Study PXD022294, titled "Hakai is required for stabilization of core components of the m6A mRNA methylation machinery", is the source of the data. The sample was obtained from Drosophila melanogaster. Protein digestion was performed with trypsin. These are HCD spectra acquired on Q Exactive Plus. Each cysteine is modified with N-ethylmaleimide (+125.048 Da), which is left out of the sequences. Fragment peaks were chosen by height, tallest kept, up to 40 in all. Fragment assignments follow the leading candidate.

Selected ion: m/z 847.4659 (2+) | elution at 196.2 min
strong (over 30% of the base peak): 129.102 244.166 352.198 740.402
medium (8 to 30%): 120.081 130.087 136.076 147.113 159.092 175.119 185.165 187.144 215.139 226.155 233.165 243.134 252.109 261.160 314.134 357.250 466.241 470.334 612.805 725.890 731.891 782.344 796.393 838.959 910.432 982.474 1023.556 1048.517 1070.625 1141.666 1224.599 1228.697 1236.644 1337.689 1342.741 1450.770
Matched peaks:
- y1, 147.113
- y2, 244.166
- y3, 357.250
- y4, 470.334
- y9, 1070.625
- y10, 1141.666
- y11, 1228.697
- y12, 1342.741
- y13^2+, 740.402
- b2, 215.139
- b3, 352.198
- b4, 466.241
- b8, 796.393
- b9, 982.474
- b11, 1224.599
- b11^2+, 612.805
- b12, 1337.689
- b13, 1450.770
- b13^2+, 725.890
- y1-H2O, 129.102
- y1-NH3, 130.087
- y2-H2O, 226.155
- y13-NH3^2+, 731.891
- a2, 187.144
- prec-NH3^2+, 838.959
- internal LE, 243.134
- internal HN, 252.109
- immonium W, 159.092
Ranked matches: {"TLHNSATAWLELLPK": 0.99}
Modified residues: none; Formula: C78H124N20O22; Monoisotopic mass: 1692.9199 Da; Mass error: -1.6 ppm; Share of listed intensity explained: 79%; Bonds covered: 11 of 14; Taxon: Drosophila melanogaster; Precursor neutral mass: 1692.917 Da; Order not fixed by the main ion series: T1-L2, T7-A8, L10-E11